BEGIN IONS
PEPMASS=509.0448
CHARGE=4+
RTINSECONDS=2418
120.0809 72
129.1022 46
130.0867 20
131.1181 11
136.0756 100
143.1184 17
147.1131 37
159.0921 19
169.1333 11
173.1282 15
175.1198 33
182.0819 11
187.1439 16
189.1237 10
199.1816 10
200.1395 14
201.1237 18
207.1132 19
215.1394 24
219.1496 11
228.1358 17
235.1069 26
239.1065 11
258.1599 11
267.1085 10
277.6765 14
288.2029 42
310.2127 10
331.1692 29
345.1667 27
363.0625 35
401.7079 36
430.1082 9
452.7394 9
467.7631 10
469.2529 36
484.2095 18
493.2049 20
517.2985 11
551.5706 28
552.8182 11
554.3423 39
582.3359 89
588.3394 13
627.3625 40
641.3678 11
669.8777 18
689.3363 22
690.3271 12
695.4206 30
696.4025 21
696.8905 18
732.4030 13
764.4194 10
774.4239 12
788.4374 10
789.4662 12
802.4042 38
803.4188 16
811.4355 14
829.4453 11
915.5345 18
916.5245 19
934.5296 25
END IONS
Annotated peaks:
immonium F	120.08
y_1-H2O	129.10
y_1-NH3	130.09
immonium Y	136.08
y_1	147.11
internal AVG	228.14
b_2	258.16
y_8++	467.76
b_4	469.25
y_9++	517.30
y_10++	552.82
a_5	554.34
b_5	582.34
y_11++	588.34
y_5	627.36
y_12++	669.88
b_6	695.42
y_6	764.42
y_8	934.53
Peptide call: TRPNILYAAVGIHPHFVK
P(correct): 99%
Alternatives: none close
Mods: none | Elemental formula: C96H149N27O22 | Theoretical neutral mass: 2032.1370 Da | Mass error: +6.4 ppm | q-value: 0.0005 | Neutral mass: 2032.150 Da

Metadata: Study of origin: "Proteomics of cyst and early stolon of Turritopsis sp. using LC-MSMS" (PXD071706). Conditions of this sample: organism: Turritopsis sp; material: cyst; treatment: mechanical injury. Digestion was done with trypsin. Instrument used: LTQ Orbitrap. Fragmentation used: HCD.